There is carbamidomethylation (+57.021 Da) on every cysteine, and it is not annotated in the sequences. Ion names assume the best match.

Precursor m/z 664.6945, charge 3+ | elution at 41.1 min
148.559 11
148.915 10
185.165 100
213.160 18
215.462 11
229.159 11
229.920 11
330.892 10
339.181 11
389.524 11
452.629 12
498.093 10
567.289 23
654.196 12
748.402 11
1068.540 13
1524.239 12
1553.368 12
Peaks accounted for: 567.29 is y5, 1068.54 is y10, 213.16 is b2 +VI, 185.17 is a2
Sequence: VIQYLAHVSGQTKPGEHK
Match probability: 60%

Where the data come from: The peptides result from digestion with trypsin. Analysis was carried out on Q Exactive.